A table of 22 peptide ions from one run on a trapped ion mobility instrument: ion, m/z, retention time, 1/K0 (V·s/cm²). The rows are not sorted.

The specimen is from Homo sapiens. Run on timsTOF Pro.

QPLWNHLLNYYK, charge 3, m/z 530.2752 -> 1/K0 0.825, RT 67.5 min
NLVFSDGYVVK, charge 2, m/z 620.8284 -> 1/K0 0.938, RT 59.8 min
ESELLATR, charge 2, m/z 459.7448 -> 1/K0 0.800, RT 30.5 min
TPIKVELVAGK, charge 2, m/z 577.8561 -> 1/K0 0.934, RT 40.9 min
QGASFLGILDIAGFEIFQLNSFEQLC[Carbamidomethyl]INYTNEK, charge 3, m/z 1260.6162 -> 1/K0 1.163, RT 114.6 min
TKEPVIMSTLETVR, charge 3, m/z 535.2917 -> 1/K0 0.781, RT 57.1 min
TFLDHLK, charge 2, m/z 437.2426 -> 1/K0 0.811, RT 40.1 min
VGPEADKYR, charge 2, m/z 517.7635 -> 1/K0 0.860, RT 17.9 min
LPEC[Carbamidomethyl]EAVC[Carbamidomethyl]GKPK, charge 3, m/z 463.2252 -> 1/K0 0.765, RT 25.4 min
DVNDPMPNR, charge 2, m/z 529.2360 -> 1/K0 0.826, RT 29.2 min
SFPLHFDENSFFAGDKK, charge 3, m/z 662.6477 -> 1/K0 0.900, RT 69.0 min
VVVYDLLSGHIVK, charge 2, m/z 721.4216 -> 1/K0 1.046, RT 70.8 min
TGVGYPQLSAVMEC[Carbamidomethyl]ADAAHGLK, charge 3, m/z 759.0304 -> 1/K0 0.988, RT 71.8 min
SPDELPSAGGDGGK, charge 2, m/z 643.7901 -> 1/K0 0.916, RT 28.4 min
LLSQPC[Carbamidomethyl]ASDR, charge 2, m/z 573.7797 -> 1/K0 0.888, RT 26.8 min
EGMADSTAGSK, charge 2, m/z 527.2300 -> 1/K0 0.827, RT 23.2 min
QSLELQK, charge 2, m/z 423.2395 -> 1/K0 0.776, RT 22.5 min
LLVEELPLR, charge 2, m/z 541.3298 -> 1/K0 0.875, RT 69.2 min
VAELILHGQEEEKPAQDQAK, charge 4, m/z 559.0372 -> 1/K0 0.867, RT 35.6 min
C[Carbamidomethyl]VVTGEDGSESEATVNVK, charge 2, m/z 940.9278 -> 1/K0 1.086, RT 38.7 min
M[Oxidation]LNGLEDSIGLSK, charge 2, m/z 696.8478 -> 1/K0 0.970, RT 56.4 min
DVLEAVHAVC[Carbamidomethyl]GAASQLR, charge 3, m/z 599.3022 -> 1/K0 0.898, RT 74.0 min